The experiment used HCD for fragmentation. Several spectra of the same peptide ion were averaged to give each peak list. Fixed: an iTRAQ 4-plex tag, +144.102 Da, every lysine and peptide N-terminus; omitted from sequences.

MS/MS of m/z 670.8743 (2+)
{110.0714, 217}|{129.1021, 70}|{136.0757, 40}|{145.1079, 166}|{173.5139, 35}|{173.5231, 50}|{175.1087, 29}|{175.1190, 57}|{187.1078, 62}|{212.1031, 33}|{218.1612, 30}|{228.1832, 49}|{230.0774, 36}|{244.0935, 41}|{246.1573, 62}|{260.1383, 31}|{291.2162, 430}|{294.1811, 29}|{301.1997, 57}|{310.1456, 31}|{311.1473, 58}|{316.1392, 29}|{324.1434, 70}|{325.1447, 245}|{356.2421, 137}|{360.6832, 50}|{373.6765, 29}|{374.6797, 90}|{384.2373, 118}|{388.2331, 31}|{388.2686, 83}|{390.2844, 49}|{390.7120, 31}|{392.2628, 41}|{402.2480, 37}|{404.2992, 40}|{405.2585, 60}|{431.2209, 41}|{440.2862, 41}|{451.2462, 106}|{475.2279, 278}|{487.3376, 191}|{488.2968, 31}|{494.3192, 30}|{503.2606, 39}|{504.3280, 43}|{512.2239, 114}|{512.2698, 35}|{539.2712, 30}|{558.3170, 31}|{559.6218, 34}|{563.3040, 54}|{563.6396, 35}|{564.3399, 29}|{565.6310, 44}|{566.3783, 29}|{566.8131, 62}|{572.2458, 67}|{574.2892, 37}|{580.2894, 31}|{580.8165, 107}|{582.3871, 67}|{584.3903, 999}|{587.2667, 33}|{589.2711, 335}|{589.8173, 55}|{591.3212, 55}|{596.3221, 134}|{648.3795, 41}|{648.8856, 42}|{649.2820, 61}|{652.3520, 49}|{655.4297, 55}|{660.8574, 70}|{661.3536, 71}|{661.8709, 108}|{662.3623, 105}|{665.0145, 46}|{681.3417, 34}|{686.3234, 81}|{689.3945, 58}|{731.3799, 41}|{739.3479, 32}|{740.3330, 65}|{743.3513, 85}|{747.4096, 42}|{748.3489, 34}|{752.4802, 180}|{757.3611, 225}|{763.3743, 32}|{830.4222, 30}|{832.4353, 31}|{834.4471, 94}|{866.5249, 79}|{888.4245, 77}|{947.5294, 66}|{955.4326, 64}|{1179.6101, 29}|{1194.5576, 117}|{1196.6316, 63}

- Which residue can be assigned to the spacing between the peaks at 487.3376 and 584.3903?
  The gap is 97.0527, which matches proline (P), residue mass 97.0528.

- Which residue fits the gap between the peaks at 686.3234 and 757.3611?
  A residue mass of 71.0371, that of alanine (A), matches the observed gap of 71.0377.

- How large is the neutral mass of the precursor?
  1339.734 Da, i.e. (m/z − 1.00728) × 2.

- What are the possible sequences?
  TNDNPAPPVK (high)

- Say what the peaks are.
  291.2162 y(1) +K, 390.2844 y(2) +V, 487.3376 y(3) +P, 584.3903 y(4) +P, 655.4297 y(5) +A, 752.4802 y(6) +P, 866.5249 y(7) +N, 246.1573 b(1) +T, 475.2279 b(3) +ND, 589.2711 b(4) +N, 686.3234 b(5) +P, 757.3611 b(6) +A, 566.3783 y(4)-H2O, 572.2458 b(4)-NH3, 739.3479 b(6)-H2O, 740.3330 b(6)-NH3, 218.1612 a(1), 661.8709 precursor-H2O 2+, 662.3623 precursor-NH3 2+, 212.1031 int. NP, 230.0774 int. ND, 294.1811 int. PPV, 145.1079 intact tag

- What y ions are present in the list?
  y1, y2, y3, y4, y5, y6 and y7.